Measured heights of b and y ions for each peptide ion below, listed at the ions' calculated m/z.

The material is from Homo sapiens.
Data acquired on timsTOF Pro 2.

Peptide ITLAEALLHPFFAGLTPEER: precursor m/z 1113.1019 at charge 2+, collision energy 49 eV
m=399.26 h=46 "b4"
m=530.26 h=39 "y4"
m=631.30 h=80 "y5"
m=712.42 h=82 "b7"
m=744.39 h=41 "y6"
m=801.41 h=57 "y7"
m=825.51 h=87 "b8"
m=872.45 h=100 "y8"
m=962.57 h=82 "b9"
m=1263.64 h=90 "y11"
m=1400.70 h=85 "y12"
m=1424.79 h=20 "b13"

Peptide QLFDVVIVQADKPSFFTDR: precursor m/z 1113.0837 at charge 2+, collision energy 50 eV
m=389.22 h=49 "b3"
m=603.31 h=45 "b5"
m=702.38 h=90 "b6"
m=815.47 h=20 "b7"
m=869.42 h=100 "y7"
m=914.53 h=45 "b8"
m=997.51 h=20 "y8"
m=1042.59 h=67 "b9"
m=1112.54 h=98 "y9"
m=1113.63 h=71 "b10"
m=1410.70 h=22 "y12"
m=1622.85 h=41 "y14"

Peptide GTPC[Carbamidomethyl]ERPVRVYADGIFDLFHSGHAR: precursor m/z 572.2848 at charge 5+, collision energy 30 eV
m=246.16 h=23 "y2"
m=406.20 h=16 "y7++"
m=440.24 h=37 "y4"
m=520.26 h=53 "y9++"
m=527.27 h=100 "b9++"
m=527.27 h=27 "y5"
m=593.79 h=50 "y10++"
m=658.33 h=22 "b11++"
m=664.33 h=40 "y6"
m=751.36 h=35 "b13++"
m=779.88 h=36 "b14++"
m=811.40 h=24 "y7"
m=836.42 h=46 "b15++"
m=1039.51 h=29 "y9"

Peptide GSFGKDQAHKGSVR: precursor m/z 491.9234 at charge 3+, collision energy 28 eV
m=273.67 h=65 "y5++"
m=349.15 h=62 "b4"
m=418.24 h=60 "y4"
m=499.26 h=91 "y9++"
m=546.34 h=14 "y5"
m=563.31 h=48 "y10++"
m=591.82 h=100 "y11++"
m=592.27 h=57 "b6"
m=665.35 h=45 "y12++"
m=683.39 h=52 "y6"
m=754.43 h=13 "y7"
m=997.52 h=31 "y9"

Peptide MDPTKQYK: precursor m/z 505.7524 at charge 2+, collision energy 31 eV
m=310.18 h=52 "y2"
m=438.23 h=30 "y3"
m=566.33 h=10 "y4"
m=667.38 h=100 "y5"
m=764.43 h=42 "y6"

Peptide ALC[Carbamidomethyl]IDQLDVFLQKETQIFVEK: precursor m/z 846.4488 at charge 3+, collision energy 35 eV
m=345.16 h=47 "b3"
m=375.22 h=36 "y3"
m=458.24 h=9 "b4"
m=522.29 h=20 "y4"
m=561.31 h=47 "y9++"
m=573.27 h=46 "b5"
m=625.34 h=32 "y10++"
m=701.33 h=24 "b6"
m=814.41 h=9 "b7"
m=862.47 h=46 "y14++"
m=864.48 h=18 "y7"
m=919.01 h=38 "y15++"
m=983.04 h=41 "y16++"
m=993.53 h=9 "y8"
m=1040.55 h=75 "y17++"
m=1082.06 h=43 "b18++"
m=1097.09 h=100 "y18++"
m=1121.62 h=9 "y9"
m=1175.58 h=9 "b10"
m=1177.11 h=55 "y19++"
m=1362.76 h=9 "y11"
m=1509.83 h=36 "y12"

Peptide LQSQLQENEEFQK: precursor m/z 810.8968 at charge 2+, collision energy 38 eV
m=422.24 h=89 "y3"
m=457.24 h=31 "b4"
m=570.32 h=35 "b5"
m=680.33 h=55 "y5"
m=794.37 h=100 "y6"
m=923.41 h=54 "y7"
m=1051.47 h=74 "y8"
m=1379.64 h=15 "y11"

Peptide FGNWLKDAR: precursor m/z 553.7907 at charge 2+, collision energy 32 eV
m=246.16 h=45 "y2"
m=319.14 h=100 "b3"
m=361.18 h=7 "y3"
m=489.28 h=7 "y4"
m=505.22 h=51 "b4"
m=602.36 h=49 "y5"
m=746.40 h=8 "b6"
m=788.44 h=19 "y6"
m=861.43 h=15 "b7"
m=902.48 h=41 "y7"
m=959.51 h=7 "y8"

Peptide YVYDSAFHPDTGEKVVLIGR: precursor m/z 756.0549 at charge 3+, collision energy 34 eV
m=263.14 h=78 "b2"
m=345.22 h=16 "y3"
m=426.20 h=69 "b3"
m=458.31 h=73 "y4"
m=492.22 h=77 "b8++"
m=536.33 h=42 "y10++"
m=541.23 h=29 "b4"
m=557.38 h=40 "y5"
m=598.26 h=41 "b10++"
m=642.37 h=100 "y12++"
m=656.45 h=15 "y6"
m=710.90 h=56 "y13++"
m=784.43 h=15 "y14++"
m=819.95 h=27 "y15++"
m=863.47 h=60 "y16++"
m=913.58 h=16 "y8"
m=920.98 h=53 "y17++"
m=983.43 h=15 "b8"
m=1002.51 h=69 "y18++"
m=1046.52 h=59 "b19++"
m=1052.05 h=70 "y19++"
m=1071.65 h=79 "y10"
m=1186.68 h=81 "y11"
m=1283.73 h=58 "y12"
m=1420.79 h=27 "y13"

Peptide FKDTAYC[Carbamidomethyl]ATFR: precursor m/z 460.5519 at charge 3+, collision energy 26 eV
m=276.17 h=11 "b2"
m=322.19 h=23 "y2"
m=391.20 h=38 "b3"
m=423.24 h=59 "y3"
m=494.27 h=100 "y4"
m=563.28 h=30 "b5"
m=654.30 h=68 "y5"
m=726.35 h=54 "b6"
m=817.37 h=11 "y6"